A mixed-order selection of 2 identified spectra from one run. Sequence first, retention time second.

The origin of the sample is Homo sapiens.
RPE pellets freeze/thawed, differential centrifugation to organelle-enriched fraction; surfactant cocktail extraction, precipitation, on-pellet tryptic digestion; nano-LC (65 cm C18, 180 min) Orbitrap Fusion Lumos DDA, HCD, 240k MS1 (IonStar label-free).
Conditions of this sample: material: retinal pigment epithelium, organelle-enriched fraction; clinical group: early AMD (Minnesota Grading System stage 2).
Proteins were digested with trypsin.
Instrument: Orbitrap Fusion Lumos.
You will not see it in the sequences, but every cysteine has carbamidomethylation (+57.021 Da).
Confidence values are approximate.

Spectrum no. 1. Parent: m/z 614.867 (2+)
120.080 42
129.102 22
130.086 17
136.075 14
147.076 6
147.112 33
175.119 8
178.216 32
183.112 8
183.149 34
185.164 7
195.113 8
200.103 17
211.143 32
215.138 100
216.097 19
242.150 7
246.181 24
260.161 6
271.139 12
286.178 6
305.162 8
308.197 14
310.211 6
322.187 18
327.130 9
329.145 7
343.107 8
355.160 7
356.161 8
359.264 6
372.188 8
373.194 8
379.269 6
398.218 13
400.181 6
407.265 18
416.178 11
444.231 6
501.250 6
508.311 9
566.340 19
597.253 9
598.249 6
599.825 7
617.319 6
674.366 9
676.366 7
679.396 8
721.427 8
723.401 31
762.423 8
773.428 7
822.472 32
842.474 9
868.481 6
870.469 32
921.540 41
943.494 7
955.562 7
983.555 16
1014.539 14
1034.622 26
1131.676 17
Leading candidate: PPLVTTNFLVK
Match probability: 99%
Peaks accounted for: Imm-F 120.080 | y8+ 921.540 | internal-PL-CO 183.149 | y1+ 147.112 | internal-PL 211.143 | b8+ 870.469 | y7+ 822.472 | b7+ 723.401 | y9+ 1034.622 | y2+ 246.181 | y1-H2O+ 129.102 | internal-TN 216.097 | y10++ 566.340 | b4+ 407.265 | y10+ 1131.676 | y1-NH3+ 130.086 | b9+ 983.555 | b3+ 308.197 | b5+ 508.311 | a8+ 842.474 | y6+ 721.427 | b2+ 195.113 | a9+ 955.562 | internal-PLV 310.211 | a4+ 379.269 | y3+ 359.264
Recorded at 111.2 min

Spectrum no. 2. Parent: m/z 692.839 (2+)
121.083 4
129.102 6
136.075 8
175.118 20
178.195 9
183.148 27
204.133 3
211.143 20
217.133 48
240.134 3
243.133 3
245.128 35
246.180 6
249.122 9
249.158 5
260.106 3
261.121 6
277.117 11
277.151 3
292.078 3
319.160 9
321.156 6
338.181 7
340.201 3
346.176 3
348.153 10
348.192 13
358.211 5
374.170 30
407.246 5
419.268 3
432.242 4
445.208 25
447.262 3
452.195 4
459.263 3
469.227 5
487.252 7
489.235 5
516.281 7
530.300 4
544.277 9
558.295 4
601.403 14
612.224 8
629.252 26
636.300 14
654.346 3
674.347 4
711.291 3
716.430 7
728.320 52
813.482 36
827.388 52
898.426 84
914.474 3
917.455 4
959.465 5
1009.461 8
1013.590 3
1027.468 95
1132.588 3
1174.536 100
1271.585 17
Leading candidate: LPFEAVVCMYR
Match probability: 99%
Peaks accounted for: y9+ 1174.536 | y8+ 1027.468 | y7+ 898.426 | y5+ 728.320 | y6+ 827.388 | internal-PF-CO 217.133 | internal-PF 245.128 | internal-PFE 374.170 | a2+ 183.148 | y4+ 629.252 | internal-PFEA 445.208 | b2+ 211.143 | y1+ 175.118 | y10+ 1271.585 | y10++ 636.300 | internal-FE 277.117 | internal-FEA 348.153 | internal-FE-CO 249.122 | internal-PFEAV 544.277 | y8-H2O+ 1009.461 | Imm-Y 136.075 | y4-NH3+ 612.224 | b4+ 487.252 | y2+ 338.181 | y2-NH3+ 321.156 | y3+ 469.227 | b3+ 358.211 | a5+ 530.300 | b5+ 558.295 | y3-NH3+ 452.195 | internal-VC 260.106 | y5-NH3+ 711.291 | b3-H2O+ 340.201 | internal-CM 292.078
Recorded at 139.4 min